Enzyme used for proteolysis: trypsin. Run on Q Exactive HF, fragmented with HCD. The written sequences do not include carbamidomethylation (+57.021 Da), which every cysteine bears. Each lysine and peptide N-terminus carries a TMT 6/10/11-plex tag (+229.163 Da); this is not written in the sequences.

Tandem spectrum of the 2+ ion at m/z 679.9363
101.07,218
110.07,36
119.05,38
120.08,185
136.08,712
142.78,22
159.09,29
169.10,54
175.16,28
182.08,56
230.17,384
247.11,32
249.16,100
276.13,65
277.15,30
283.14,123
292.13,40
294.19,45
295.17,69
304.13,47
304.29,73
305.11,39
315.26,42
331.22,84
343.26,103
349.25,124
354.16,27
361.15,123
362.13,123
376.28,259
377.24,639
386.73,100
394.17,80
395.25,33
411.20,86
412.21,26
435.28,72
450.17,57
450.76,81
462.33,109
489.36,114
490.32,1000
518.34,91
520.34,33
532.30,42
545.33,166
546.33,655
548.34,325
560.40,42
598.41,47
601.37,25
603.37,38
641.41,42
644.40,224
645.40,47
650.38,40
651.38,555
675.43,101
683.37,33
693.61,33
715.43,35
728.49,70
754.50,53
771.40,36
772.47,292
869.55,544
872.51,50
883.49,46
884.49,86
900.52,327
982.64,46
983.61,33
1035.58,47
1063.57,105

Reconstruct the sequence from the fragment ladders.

The neutral mass is 1357.858 Da for the 2+ precursor at m/z 679.9363.

We read the y series from the C-terminus, starting from water plus a proton (19.018):
y1 376.28: +357.26 = K(+229.16)
y2 489.36: +113.08 = L/I
y3 675.43: +186.07 = W
y5 869.55: +194.12 = a mass that would fit P + P
y6 982.64: +113.09 = L/I
Step from the last y ion to MH+: 376.23 = F with the terminal +229.16

From a start of one proton (1.007), the b ions read from the N-terminal end:
b1 377.24: +376.23 = F with the terminal +229.16
b2 490.32: +113.08 = L/I

Result: FL[gap 194.12]WLK, incomplete where a mass is shown. L = Leu or Ile.

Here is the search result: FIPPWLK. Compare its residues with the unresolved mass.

- PP: calculated 194.106, observed 194.12
The peptide's calculated mass is 1357.853 Da.

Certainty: 90%
Peak assignments:
ion	m/z
b2	490.32
b1	377.24
y5	869.55
cleaved tag	230.17
y1	376.28
Imm-F	120.08
a1	349.25
y2	489.36
a2	462.33
y3	675.43
y5++	435.28
y6	982.64
b6	983.61
Imm-W	159.09